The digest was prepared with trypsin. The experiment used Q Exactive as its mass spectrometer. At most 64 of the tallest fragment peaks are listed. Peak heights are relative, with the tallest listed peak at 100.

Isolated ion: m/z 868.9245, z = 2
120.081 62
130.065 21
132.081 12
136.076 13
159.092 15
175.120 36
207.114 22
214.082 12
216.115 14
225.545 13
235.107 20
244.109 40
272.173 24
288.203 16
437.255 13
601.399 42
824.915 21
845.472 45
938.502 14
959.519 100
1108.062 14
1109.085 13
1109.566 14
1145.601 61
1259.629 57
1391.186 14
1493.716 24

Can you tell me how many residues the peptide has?
Peptide length = 14 residues.

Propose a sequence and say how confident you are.
GWSFNWNEDSLLLR (almost certain)

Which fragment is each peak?
- imm. F, 120.081
- imm. W, 159.092
- y_1, 175.120
- SF-28 internal, 207.114
- a_2, 216.115
- SF internal, 235.107
- b_2, 244.109
- y_2, 288.203
- y_5, 601.399
- y_7, 845.472
- y_8, 959.519
- y_9, 1145.601
- y_10, 1259.629
- y_12, 1493.716

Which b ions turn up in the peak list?
b2.

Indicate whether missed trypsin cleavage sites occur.
There are none.

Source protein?
alpha,alpha-trehalose-phosphate synthase (UDP-forming) (A0A3Q7IC96), residues 82 to 95.